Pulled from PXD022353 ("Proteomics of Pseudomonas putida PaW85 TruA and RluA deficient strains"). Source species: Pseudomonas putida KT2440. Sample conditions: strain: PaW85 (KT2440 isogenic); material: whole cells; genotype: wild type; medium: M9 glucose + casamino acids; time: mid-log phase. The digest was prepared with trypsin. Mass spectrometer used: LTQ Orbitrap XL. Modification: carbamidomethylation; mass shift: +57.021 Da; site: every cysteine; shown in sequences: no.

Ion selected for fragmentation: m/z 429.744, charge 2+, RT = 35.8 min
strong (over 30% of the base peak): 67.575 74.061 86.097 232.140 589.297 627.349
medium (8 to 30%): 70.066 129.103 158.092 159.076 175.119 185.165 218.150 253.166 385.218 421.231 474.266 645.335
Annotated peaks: 86.097 is imm(L/I), 158.092 is y1-NH3, 175.119 is y1, 232.140 is y2, 253.166 is b2-NH3, 385.218 is b3, 421.231 is prec-NH3(2+), 474.266 is y4, 589.297 is y5, 627.349 is b5
Candidate: IRDIEGR (0.98)
Modifications: none
Chemical formula: C35H63N13O12
Calculated mass: 857.4719 Da
Bonds covered: 4 of 6
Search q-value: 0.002
Source protein: Transcription elongation factor GreA (greA, Q88DU7)
Protein's organism: Pseudomonas putida
Precursor neutral mass: 857.473 Da
Order not shown by the fragments: I1-R2, I4-E5